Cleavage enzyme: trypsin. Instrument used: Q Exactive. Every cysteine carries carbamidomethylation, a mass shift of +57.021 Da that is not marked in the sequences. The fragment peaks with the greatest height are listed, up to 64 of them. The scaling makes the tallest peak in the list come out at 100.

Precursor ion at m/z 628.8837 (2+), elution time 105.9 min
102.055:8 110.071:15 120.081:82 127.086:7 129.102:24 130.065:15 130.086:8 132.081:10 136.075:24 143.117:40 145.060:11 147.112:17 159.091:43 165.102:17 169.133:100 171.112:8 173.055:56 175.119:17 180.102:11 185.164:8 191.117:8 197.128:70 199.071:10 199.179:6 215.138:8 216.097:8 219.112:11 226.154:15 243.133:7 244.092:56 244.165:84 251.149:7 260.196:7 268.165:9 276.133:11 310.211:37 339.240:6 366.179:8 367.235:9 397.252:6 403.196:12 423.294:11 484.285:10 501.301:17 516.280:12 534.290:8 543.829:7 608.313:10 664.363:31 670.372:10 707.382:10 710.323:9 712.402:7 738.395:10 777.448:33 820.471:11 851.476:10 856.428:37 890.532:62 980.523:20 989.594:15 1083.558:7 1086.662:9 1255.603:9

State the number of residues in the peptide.
12 amino acid residues.

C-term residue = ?
Lysine (K).

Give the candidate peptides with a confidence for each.
GLPVLLYGSIPK, very high, 99%

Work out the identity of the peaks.
244.165 is y(2), 890.532 is y(8), 143.117 is a(2), 310.211 is internal-LPV, 777.448 is y(7), 664.363 is y(6), 136.075 is imm. Y, 129.102 is y(1)-18, 501.301 is y(5), 147.112 is y(1), 226.154 is y(2)-18, 989.594 is y(9), 423.294 is internal-LPVL, 367.235 is b(4), 268.165 is b(3), 130.086 is y(1)-17, 171.112 is b(2), 543.829 is y(10)^2+, 339.240 is y(3)-18

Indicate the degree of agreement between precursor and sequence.
The computed m/z is 628.8843; the error is therefore -0.9 ppm.

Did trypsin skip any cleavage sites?
Missed cleavages: none.